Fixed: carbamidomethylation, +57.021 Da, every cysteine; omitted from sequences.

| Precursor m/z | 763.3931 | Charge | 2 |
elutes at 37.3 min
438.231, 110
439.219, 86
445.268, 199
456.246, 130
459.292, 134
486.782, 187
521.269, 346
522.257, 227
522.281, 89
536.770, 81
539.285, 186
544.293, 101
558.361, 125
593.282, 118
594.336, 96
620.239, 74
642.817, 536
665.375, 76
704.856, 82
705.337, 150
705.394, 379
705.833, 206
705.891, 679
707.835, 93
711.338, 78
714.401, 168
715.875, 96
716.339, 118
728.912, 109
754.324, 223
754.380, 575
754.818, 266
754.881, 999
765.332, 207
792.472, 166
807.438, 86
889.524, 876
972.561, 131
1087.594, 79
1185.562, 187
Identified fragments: y5 (459.292), y6 +V (558.361), y8 +PH (792.472), y9 +P (889.524), y9(2+) (445.268), y11 +DT(ph) (1185.562), y11(2+) (593.282), y12(2+) +V (642.817), b4 (456.246), y10-H3PO4 (972.561), y10-H3PO4(2+) (486.782), y11-H3PO4 (1087.594), y11-H3PO4(2+) (544.293), b4-H2O (438.231), b4-NH3 (439.219), b5-H3PO4 (539.285), b5-NH3 (620.239), precursor-H3PO4(2+) (714.401), precursor-H2O(2+) (754.380), precursor-NH3(2+) (754.881)
Candidate: QIVDT(ph)PPHVAAGLK
Reliability: 99%
Molecular formula: C65H109N18O22P
Mass error: +1.0 ppm
Explained intensity: 58%
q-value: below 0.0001
From protein: Splicing factor 45 (RBM17, Q96I25)
Species: Homo sapiens
Precursor neutral mass: 1524.772 Da

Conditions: The sample was obtained from Homo sapiens. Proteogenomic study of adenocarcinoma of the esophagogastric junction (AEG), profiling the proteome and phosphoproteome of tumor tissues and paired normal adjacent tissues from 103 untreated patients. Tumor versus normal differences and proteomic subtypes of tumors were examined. Proteins were subjected to digestion with trypsin. Data were collected on autoflex.